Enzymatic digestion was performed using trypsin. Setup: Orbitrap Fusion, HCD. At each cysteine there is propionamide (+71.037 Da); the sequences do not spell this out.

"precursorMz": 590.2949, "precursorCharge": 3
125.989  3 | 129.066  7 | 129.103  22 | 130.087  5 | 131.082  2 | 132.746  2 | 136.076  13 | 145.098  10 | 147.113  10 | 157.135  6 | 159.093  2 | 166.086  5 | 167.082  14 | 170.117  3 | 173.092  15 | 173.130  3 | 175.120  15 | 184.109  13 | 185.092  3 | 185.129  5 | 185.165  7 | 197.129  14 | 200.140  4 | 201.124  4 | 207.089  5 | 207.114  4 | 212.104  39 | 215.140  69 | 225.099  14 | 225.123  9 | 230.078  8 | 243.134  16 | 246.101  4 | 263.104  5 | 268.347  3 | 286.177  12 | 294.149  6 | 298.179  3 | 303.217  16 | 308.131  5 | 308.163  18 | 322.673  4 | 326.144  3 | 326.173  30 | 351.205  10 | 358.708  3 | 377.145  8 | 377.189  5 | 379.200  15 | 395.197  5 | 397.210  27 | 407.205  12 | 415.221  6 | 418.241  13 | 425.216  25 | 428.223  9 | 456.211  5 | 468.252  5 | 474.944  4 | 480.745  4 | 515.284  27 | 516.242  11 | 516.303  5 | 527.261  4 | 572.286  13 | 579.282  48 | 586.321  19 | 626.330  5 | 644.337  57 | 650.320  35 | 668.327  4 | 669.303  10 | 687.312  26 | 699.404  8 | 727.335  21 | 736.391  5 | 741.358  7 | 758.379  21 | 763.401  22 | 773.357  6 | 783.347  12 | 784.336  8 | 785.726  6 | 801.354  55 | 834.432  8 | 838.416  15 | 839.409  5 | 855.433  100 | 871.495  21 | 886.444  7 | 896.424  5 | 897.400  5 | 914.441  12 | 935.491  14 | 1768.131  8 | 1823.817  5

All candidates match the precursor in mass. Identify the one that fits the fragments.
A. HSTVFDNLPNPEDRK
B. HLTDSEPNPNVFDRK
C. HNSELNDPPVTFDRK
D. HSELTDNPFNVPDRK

A, sequence HSTVFDNLPNPEDRK. Matching the b and y ions to the spectrum gives 15 for A, 3 for B, 3 for C and 5 for D.

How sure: confident
What each peak is: 129.10 = y1-H2O, 130.09 = y1-NH3, 147.11 = y1, 207.09 = b2-H2O, 225.10 = b2, 303.22 = y2, 322.67 = y5++, 326.14 = b3, 377.15 = internal FDN, 407.21 = b4-H2O, 418.24 = y3, 425.22 = b4, 428.22 = y7++, 572.29 = b5, 626.33 = y5-H2O, 644.34 = y5, 669.30 = b6-H2O, 687.31 = b6, 741.36 = y6-NH3, 758.38 = y6, 773.36 = a7, 783.35 = b7-H2O, 784.34 = b7-NH3, 801.35 = b7, 838.42 = y7-NH3, 855.43 = y7, 886.44 = a8, 896.42 = b8-H2O, 914.44 = b8